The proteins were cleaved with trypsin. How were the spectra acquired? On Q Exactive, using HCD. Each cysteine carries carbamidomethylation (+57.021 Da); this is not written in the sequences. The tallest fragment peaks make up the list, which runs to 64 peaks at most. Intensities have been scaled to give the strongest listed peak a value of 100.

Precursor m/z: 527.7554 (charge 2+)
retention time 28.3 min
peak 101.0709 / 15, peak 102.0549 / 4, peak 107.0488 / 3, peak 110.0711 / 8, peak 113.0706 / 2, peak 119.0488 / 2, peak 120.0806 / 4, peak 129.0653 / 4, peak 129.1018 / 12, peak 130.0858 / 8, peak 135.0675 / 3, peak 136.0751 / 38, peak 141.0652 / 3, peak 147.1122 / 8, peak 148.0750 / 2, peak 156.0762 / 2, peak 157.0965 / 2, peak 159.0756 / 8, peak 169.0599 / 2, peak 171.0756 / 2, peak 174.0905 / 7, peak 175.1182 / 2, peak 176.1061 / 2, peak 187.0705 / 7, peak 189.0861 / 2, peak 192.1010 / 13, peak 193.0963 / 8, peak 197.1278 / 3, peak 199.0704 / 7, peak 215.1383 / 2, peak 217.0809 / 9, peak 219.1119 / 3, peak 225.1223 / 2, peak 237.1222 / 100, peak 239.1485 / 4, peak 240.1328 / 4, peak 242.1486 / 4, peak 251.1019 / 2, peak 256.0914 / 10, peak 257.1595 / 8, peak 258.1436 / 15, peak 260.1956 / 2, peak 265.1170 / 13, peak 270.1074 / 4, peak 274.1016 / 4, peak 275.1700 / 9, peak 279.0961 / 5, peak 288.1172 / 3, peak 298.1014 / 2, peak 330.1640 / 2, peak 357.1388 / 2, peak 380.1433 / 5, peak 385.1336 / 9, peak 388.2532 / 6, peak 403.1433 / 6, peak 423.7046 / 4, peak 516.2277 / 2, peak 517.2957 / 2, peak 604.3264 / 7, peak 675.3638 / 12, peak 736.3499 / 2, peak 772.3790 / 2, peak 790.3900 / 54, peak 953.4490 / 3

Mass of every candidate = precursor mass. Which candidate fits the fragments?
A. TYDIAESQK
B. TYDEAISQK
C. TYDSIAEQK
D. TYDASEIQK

Which one? D, TYDASEIQK. Matched b and y ions: 7 for A, 7 for B, 7 for C and 10 for D.

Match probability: 99%
Peak identities: y1 = 147.1122, y2 = 275.1700, y3 = 388.2532, y4 = 517.2957, y5 = 604.3264, y6 = 675.3638, y7 = 790.3900, y8 = 953.4490, b2 = 265.1170, b3 = 380.1433, y1-H2O = 129.1018, y1-NH3 = 130.0858, y2-H2O = 257.1595, y2-NH3 = 258.1436, y7-H2O = 772.3790, a2 = 237.1222, int AS-H2O = 141.0652, int AS = 159.0756, int DA = 187.0705, int SE-CO = 189.0861, int SE-H2O = 199.0704, int SE = 217.0809, int IQ = 242.1486, int YD-CO = 251.1019, int DAS-H2O = 256.0914, int ASE-H2O = 270.1074, int DAS = 274.1016, int YD = 279.0961, int ASE = 288.1172, int SEI = 330.1640, int DASE = 403.1433, Imm-Q = 101.0709, Imm-E = 102.0549, Imm-Y = 136.0751